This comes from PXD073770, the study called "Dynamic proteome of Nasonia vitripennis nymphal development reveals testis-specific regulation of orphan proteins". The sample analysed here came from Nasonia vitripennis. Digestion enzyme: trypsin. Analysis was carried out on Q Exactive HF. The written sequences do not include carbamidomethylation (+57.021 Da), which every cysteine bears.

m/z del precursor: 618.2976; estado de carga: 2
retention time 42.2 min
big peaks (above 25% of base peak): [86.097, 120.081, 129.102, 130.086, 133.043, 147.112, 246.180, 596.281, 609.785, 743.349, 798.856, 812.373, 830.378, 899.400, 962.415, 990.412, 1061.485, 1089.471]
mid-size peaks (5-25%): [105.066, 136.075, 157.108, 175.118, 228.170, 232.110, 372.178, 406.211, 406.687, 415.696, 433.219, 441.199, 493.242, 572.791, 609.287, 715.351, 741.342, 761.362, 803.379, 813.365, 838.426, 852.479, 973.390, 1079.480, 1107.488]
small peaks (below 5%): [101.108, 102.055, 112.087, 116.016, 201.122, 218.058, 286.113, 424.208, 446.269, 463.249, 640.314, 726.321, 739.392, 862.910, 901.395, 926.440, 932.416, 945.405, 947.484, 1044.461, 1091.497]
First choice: RFEYFSCVK, probability 0.99
Modifications: only the fixed ones
Theoretical neutral mass: 1234.5805 Da
Error: +0.1 ppm
Matched intensity: 78%
Protein match: Uncharacterized protein (A0A7M7Q3P4)
Position in protein: 562-570
Species: Nasonia vitripennis
Annotated peaks: 147.11: y(1), 129.10: y(1)-18, 990.41: b(7), 1061.49: a(8), 130.09: y(1)-17, 133.04: imm. C(cam), 120.08: imm. F, 596.28: b(4), 830.38: b(6), 246.18: y(2), 743.35: b(5), 1089.47: b(8), 609.79: p-17^2, 962.42: a(7), 812.37: b(6)-18, 406.21: y(3), 433.22: b(3), 493.24: y(4), 372.18: b(5)^2, 803.38: y(6), 415.70: b(6)^2, 406.69: b(6)-18^2, 136.08: imm. Y, 715.35: a(5), 609.29: p-18^2, 1079.48: y(8), 973.39: b(7)-17, 228.17: y(2)-18, 932.42: y(7), 640.31: y(5), 112.09: imm. R-17, 726.32: b(5)-17, 101.11: imm. K, 102.06: imm. E